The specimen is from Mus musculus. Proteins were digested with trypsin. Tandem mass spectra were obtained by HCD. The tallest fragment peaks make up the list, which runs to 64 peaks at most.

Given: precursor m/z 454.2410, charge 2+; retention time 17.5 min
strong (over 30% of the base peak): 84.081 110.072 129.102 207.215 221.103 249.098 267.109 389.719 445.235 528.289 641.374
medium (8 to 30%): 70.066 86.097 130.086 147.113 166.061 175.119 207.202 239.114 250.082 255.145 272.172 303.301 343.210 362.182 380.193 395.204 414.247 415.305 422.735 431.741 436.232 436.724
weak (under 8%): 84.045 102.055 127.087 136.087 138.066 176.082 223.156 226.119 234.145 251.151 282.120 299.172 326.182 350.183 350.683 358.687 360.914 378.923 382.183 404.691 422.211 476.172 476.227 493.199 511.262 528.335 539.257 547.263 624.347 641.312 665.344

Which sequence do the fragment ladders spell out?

Precursor at m/z 454.2410 and 2+, hence neutral mass 906.467 Da.

y series, C-terminal residue first, counted from water plus a proton (19.018):
y1 175.119: +156.101 = R
y2 272.172: +97.053 = P
y3 343.210: +71.038 = A
y4 414.247: +71.037 = A
y5 528.289: +114.042 = N
y6 641.374: +113.085 = L/I
Final y -> MH+: 266.10 = a gap that may be E + H (this step gives no order)

b series, N-terminal residue first, counted from a proton (1.007):
b2 267.109: +266.102 = a gap that may be E + H (this step gives no order)
b3 380.193: +113.084 = L/I

So far the sequence reads (266.102 Da)LNAAPR, with masses in place of the unread parts. I and L are not distinguished.

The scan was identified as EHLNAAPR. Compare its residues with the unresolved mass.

EH accounts for the 266.102 gap (calc. 266.102).
The peptide's calculated mass is 906.467 Da.

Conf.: 0.99
Matched peaks: P immonium = 70.066, E-H2O immonium = 84.045, L/I immonium = 86.097, a1+ = 102.055, H immonium = 110.072, y1+ = 175.119, internal HL-CO = 223.156, a2+ = 239.114, b2-H2O+ = 249.098, internal HL = 251.151, y2-NH3+ = 255.145, b2+ = 267.109, y2+ = 272.172, internal LNA = 299.172, y3-NH3+ = 326.182, y3+ = 343.210, b3-H2O+ = 362.182, b3+ = 380.193, y7++ = 389.719, y4+ = 414.247, internal HLNA = 436.232, parent-H2O++ = 445.235, b4-H2O+ = 476.227, y5-NH3+ = 511.262, y5+ = 528.289, b5-H2O+ = 547.263, y6-NH3+ = 624.347, y6+ = 641.374